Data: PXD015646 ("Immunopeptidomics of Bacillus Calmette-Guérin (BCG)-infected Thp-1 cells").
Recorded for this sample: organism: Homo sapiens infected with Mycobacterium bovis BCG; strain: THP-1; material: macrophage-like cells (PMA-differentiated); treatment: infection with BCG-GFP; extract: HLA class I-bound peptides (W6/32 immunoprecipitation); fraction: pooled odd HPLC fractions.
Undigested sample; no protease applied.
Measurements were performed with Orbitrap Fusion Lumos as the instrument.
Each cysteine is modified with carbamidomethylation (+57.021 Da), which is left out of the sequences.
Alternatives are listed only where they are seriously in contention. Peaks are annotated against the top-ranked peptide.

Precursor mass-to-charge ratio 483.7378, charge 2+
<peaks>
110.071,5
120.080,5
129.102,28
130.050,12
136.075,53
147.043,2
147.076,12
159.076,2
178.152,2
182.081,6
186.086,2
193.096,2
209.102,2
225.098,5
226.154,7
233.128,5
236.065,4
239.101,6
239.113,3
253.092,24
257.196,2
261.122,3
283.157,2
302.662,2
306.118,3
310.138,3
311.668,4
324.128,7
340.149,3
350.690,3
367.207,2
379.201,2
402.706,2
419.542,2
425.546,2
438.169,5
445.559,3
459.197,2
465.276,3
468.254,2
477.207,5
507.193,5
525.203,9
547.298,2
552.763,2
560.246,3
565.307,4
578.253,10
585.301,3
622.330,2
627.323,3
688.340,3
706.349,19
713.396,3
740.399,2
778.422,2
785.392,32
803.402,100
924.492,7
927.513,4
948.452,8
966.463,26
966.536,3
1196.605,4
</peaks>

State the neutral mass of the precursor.
With 1.00728 as the proton mass, (m/z − 1.00728) × 2 = 965.461 Da.

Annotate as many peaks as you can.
{"110.071": "imm(H)", "136.075": "imm(Y)", "159.076": "TG internal", "182.081": "y1", "226.154": "PK internal", "233.128": "a2", "239.101": "y2", "239.113": "TH internal", "261.122": "b2", "340.149": "y3", "367.207": "KTH internal", "459.197": "y4-18", "468.254": "KTHT internal", "477.207": "y4", "560.246": "y5-18", "565.307": "PKTHT internal", "578.253": "y5", "622.330": "PKTHTG internal", "627.323": "b5", "688.340": "y6-18", "706.349": "y6", "785.392": "b7", "803.402": "y7", "966.463": "prec"}

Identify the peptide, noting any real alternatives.
YPKTHTGY [confident, 99%]

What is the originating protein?
Zinc finger protein 473 (ZNF473, Q8WTR7, Homo sapiens), residues 255 to 262.